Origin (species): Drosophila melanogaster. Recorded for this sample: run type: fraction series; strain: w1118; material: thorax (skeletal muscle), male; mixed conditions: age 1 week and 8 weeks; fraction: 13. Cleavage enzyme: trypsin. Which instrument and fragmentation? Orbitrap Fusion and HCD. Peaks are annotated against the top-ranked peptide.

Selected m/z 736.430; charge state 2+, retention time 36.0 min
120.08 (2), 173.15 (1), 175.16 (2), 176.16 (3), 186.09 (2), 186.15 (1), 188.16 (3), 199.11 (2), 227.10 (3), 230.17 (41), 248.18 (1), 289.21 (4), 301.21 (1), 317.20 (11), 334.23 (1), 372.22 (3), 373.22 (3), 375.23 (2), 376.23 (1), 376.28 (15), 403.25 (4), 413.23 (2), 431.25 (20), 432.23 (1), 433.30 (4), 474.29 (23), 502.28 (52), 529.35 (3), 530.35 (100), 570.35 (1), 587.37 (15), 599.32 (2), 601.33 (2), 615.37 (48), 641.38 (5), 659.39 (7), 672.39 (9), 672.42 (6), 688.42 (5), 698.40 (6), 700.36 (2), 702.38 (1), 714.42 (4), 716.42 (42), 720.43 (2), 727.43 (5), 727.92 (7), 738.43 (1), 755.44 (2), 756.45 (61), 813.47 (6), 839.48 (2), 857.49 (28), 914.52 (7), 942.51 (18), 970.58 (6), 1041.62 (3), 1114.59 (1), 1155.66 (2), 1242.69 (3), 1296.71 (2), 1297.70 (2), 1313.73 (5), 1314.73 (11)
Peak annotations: 186.09: internal-NA; 199.11: internal-TP; 227.10: internal-PE; 230.17: tag ion; 289.21: a1+; 317.20: b1+; 376.28: y1+; 403.25: a2+; 413.23: b2-H2O+; 431.25: b2+; 433.30: y2+; 474.29: a3+; 502.28: b3+; 530.35: y3+; 587.37: a4+; 615.37: b4+; 641.38: y4-H2O+; 659.39: y4+; 688.42: a5+; 698.40: b5-H2O+; 716.42: b5+; 727.43: precursor-H2O++; 727.92: precursor-NH3++; 738.43: y5-H2O+; 756.45: y5+; 813.47: b6+; 839.48: y6-H2O+; 857.49: y6+; 914.52: a7+; 942.51: b7+; 970.58: y7+; 1041.62: y8+; 1155.66: y9+
Top hit: [TMT6plex]-SNAITPEPGK[TMT6plex]
Confidence in the match: 99%
Formula: C59[13C]8H112N14[15N]2O20
Theoretical neutral mass: 1470.8448 Da
Intensity explained: 87%
Cleavages seen: 9 of 9
Source protein: Epidermal growth factor receptor pathway substrate clone 15, isoform A (Eps-15, Q9W111)
Location: 722-731
Organism: Drosophila melanogaster
Stretches of unproven order: none